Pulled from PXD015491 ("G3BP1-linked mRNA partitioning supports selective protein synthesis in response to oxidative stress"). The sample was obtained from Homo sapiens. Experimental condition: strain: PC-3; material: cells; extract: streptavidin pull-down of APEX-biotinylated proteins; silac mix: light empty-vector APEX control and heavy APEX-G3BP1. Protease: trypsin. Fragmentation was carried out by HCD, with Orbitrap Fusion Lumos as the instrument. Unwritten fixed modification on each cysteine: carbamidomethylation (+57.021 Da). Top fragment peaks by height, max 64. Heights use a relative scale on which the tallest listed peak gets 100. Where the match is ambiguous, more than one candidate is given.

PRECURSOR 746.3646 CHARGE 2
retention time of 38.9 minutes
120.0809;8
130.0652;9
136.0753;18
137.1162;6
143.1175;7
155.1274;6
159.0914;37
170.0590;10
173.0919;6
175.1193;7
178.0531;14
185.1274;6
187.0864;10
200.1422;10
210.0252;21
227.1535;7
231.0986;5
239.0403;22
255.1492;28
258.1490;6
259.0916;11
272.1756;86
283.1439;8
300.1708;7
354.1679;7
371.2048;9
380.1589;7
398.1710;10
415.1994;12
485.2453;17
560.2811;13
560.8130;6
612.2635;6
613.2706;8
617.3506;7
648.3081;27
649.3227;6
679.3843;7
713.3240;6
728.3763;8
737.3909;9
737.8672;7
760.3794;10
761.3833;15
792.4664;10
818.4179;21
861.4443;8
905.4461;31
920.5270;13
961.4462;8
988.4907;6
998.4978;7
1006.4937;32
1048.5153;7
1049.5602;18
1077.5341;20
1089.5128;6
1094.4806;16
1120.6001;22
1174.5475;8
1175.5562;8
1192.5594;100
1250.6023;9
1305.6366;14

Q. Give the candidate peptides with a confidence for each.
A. WIDATSGIYNSEK(+8.01)
Reliability: almost certain, 99%
Next best: none

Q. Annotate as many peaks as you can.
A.
- immonium Y, 136.0753
- y1-H2O, 137.1162
- y1, 155.1274
- immonium W, 159.0914
- internal-AT, 173.0919
- a2, 272.1756
- b2, 300.1708
- y3, 371.2048
- b3, 415.1994
- y4, 485.2453
- y5, 648.3081
- b7-H2O, 713.3240
- y7, 818.4179
- y8, 905.4461
- y9-H2O, 988.4907
- y9, 1006.4937
- y10, 1077.5341
- y11-H2O, 1174.5475
- y11-H2O M+1, 1175.5562
- y11, 1192.5594
- y12, 1305.6366

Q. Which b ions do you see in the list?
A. b2 and b3.

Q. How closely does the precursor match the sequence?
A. m/z (calc) = 746.3639; error = +0.9 ppm.

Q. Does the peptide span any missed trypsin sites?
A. No.